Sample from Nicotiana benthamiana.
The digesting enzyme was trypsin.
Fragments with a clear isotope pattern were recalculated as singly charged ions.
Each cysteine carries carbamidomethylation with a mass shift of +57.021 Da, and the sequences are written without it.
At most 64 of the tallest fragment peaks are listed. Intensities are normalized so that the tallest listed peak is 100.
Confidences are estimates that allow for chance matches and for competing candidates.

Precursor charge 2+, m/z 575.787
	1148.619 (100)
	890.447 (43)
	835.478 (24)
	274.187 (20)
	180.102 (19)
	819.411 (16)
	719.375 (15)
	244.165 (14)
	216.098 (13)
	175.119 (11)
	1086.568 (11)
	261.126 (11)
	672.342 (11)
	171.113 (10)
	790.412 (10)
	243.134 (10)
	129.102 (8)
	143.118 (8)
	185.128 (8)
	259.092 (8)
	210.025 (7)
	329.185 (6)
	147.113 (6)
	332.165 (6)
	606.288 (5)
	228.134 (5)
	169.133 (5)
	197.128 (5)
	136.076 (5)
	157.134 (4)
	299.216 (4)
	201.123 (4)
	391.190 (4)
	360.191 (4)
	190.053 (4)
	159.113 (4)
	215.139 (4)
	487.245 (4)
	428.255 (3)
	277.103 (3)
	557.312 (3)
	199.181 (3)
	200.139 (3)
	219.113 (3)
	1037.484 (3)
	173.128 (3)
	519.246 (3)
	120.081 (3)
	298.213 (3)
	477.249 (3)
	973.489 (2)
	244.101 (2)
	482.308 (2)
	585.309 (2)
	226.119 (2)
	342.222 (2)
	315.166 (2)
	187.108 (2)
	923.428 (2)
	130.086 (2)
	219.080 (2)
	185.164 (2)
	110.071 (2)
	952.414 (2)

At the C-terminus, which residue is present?
Residue: arginine (R).

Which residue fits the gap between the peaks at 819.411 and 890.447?
The two peaks differ by 71.036; this matches alanine (A), residue mass 71.037.

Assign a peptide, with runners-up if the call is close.
IM[Oxidation]AFSQQGPR, near certain, 99%

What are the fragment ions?
890.45 y8
819.41 y7
175.12 y1
261.13 b2
672.34 y6
332.17 b3
197.13 b2-CH4SO
487.25 y9-CH4SO^2
1037.48 y9
519.25 y9^2
120.08 immonium F
973.49 y9-CH4SO
585.31 y5

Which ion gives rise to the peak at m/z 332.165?
m/z 332.165 is labelled b3, which refers to the first 3 residues (IMA), charge 1+.

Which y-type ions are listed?
y1, y5, y6, y7, y8 and y9.

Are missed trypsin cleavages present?
It has none.

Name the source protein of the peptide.
AT-hook motif nuclear-localized protein (LOC104232053, A0A1U7X1A4, Nicotiana sylvestris), residues 256 to 265.